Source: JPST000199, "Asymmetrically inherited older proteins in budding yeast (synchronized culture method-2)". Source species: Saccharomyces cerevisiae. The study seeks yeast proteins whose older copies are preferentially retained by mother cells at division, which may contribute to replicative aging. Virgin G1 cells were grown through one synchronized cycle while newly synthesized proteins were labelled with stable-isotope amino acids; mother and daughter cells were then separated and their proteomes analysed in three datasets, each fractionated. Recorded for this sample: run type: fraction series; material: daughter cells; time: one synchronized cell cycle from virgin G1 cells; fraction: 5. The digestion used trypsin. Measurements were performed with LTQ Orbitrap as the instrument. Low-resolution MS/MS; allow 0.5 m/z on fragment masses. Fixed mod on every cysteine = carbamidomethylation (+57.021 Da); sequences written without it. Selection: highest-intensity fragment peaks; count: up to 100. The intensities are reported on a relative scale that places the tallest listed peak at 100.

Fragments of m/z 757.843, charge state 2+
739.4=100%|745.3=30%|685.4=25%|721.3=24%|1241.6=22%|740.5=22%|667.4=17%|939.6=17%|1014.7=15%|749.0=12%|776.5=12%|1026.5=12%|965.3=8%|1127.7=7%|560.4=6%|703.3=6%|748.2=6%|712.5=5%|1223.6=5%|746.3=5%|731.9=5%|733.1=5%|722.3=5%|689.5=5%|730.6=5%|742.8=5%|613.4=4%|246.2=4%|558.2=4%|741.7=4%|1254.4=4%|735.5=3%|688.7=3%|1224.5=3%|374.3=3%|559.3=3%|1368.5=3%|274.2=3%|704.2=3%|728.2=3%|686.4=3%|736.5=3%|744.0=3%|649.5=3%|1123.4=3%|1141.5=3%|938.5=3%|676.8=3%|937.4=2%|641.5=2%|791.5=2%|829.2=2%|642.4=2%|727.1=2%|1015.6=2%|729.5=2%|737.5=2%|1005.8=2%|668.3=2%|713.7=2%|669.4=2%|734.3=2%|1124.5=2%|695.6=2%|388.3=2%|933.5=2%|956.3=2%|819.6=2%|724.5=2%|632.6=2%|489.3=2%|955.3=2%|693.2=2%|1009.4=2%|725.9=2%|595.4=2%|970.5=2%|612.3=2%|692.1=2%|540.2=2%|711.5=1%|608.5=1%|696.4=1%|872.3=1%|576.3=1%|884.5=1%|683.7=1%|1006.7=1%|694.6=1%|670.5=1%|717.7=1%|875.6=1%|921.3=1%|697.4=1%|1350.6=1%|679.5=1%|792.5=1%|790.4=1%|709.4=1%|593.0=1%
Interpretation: CINTSYSEGELNK
Conf.: very strong
Mods: only the fixed ones | Molecular formula: C62H99N17O25S | Theoretical neutral mass: 1513.6719 Da | Explained intensity: 50% | Bonds covered: 9 of 12 | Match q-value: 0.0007 | From protein: Mitochondrial import inner membrane translocase subunit TIM10 (TIM10, P87108) | Residues: 44-56 | Measured neutral mass: 1513.671 Da | Order taken from the database: C1-I2, G9-E10, L11-N12
Fragment matches:
m/z 374.3: y3
m/z 560.4: y5
m/z 689.5: y6
m/z 776.5: y7
m/z 939.6: y8
m/z 1026.5: y9
m/z 1127.7: y10
m/z 1241.6: y11
m/z 274.2: b2
m/z 388.3: b3
m/z 739.4: b6
m/z 1141.5: b10
m/z 1368.5: b12
m/z 1223.6: y11-H2O
m/z 558.2: b5-H2O
m/z 721.3: b6-H2O
m/z 937.4: b8-H2O
m/z 938.5: b8-NH3
m/z 1123.4: b10-H2O
m/z 246.2: a2
m/z 749.0: parent-H2O^2
m/z 740.5: b6 iso1